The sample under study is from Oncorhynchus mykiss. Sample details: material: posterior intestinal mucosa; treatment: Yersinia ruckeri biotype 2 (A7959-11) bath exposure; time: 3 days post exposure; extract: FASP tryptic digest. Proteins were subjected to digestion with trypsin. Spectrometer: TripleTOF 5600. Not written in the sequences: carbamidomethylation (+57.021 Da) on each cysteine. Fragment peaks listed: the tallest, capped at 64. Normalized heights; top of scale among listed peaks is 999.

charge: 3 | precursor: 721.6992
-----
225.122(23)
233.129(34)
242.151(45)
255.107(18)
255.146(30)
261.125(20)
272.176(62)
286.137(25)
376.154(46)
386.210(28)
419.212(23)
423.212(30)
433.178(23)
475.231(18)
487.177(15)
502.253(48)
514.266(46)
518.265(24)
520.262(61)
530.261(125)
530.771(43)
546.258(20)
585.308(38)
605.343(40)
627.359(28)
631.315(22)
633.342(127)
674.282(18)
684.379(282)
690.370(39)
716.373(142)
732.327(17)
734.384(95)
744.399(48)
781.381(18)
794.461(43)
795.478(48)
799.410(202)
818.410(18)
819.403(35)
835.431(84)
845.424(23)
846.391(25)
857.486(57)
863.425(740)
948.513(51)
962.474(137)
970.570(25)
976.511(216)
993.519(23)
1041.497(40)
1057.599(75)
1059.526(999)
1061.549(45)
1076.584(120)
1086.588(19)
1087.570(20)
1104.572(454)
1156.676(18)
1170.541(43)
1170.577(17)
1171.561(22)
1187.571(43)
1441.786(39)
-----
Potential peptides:
- RDFTLTELQPYDGLQNPR 99%
Chemical formula: C95H147N27O31
Calculated mass: 2162.0756 Da
Explained intensity: 81%
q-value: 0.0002
Source protein: Membrane-associated progesterone receptor component 1 (PGMRC1, Q8AY40)
Position in protein: 60-77
Taxon: Oncorhynchus mykiss
Precursor neutral mass: 2162.076 Da
Peak labels:
272.176 y2
386.210 y3
514.266 y4
627.359 y5
684.379 y6
799.410 y7
962.474 y8
1059.526 y9
530.261 y9^2
1187.571 y10
520.262 b4
633.342 b5
734.384 b6
863.425 b7
976.511 b8
1104.572 b9
255.146 y2-17
781.381 y7-18
1041.497 y9-18
1170.541 y10-17
255.107 b2-17
716.373 b6-18
845.424 b7-18
846.391 b7-17
423.212 b7-18^2
605.343 a5
835.431 a7
948.513 a8
233.129 int(PY-28)
242.151 int(LQ)
261.125 int(PY)
376.154 int(PYD)
546.258 int(PYDGL)